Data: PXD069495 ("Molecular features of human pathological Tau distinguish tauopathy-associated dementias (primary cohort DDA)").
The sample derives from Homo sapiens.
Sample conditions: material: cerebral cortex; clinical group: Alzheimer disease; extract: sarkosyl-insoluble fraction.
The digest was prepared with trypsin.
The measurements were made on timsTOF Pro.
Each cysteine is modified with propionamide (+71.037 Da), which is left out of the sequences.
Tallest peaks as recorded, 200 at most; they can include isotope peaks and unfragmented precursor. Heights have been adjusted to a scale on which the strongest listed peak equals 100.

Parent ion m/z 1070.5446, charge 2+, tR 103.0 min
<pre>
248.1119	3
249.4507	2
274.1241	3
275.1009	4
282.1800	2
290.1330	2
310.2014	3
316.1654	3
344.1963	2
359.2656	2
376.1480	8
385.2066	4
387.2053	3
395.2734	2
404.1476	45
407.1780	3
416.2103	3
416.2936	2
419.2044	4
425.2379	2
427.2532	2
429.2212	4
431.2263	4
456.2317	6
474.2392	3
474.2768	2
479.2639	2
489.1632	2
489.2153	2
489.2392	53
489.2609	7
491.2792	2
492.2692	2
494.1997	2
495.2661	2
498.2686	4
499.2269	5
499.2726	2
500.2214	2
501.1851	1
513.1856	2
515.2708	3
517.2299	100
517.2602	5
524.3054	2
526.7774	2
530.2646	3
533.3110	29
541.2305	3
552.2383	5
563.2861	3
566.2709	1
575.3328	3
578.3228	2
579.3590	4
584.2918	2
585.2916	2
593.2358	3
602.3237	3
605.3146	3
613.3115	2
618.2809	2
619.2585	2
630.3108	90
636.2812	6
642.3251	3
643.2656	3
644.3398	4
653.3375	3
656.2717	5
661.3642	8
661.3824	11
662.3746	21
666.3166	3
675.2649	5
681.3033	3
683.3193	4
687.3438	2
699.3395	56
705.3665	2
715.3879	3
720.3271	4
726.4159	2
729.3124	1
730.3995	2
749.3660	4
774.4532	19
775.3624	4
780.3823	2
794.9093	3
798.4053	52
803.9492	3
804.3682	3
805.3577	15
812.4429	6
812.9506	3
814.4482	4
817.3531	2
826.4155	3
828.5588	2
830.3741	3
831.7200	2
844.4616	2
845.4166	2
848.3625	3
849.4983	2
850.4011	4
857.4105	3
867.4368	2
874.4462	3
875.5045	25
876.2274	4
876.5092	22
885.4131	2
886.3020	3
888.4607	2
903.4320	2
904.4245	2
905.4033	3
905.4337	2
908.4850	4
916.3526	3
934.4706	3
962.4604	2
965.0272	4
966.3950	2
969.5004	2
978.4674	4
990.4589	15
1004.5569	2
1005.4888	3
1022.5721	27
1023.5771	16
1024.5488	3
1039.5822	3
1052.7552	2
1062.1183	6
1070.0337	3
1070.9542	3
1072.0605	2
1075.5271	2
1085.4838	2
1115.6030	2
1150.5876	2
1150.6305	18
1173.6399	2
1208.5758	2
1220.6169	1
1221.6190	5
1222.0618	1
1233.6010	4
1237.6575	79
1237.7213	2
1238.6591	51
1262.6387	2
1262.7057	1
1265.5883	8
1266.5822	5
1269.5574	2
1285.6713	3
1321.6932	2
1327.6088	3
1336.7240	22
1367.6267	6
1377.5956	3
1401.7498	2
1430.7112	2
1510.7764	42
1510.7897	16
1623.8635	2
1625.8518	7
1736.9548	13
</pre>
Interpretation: [-17.0265]-QYEILCVSQFTLQCVLK
How sure: firm, 99%
Modified residues: cyclisation to pyroglutamate on the N-terminus | Molecular formula: C97H154N22O28S2 | Monoisotopic mass: 2139.0744 Da | Precursor mass error: +0.1 ppm | Bonds covered: 13 of 16 | Protein: D-aminoacyl-tRNA deacylase 1 (DTD1, Q8TEA8) | Order taken from the database: Q1-Y2, V15-K17
Marked peaks:
m/z 359.2656: y3
m/z 533.3110: y4
m/z 661.3642: y5
m/z 774.4532: y6
m/z 875.5045: y7
m/z 1022.5721: y8
m/z 1150.6305: y9
m/z 1237.6575: y10
m/z 1336.7240: y11
m/z 1510.7764: y12
m/z 1623.8635: y13
m/z 812.4429: y13²⁺
m/z 1736.9548: y14
m/z 275.1009: b2
m/z 404.1476: b3
m/z 517.2299: b4
m/z 630.3108: b5
m/z 804.3682: b6
m/z 903.4320: b7
m/z 990.4589: b8
m/z 1265.5883: b10
m/z 644.3398: y5-NH3
m/z 1004.5569: y8-H2O
m/z 1220.6169: y10-NH3
m/z 499.2269: b4-H2O
m/z 885.4131: b7-H2O
m/z 376.1480: a3
m/z 962.4604: a8
m/z 274.1241: int CV
m/z 387.2053: int LCV
m/z 474.2392: int LCVS
m/z 489.2153: int CVSQ
m/z 530.2646: int EILC
m/z 812.9506: y13²⁺ isotope
m/z 876.5092: y7 isotope
m/z 1023.5771: y8 isotope
m/z 1238.6591: y10 isotope
m/z 1266.5822: b10 isotope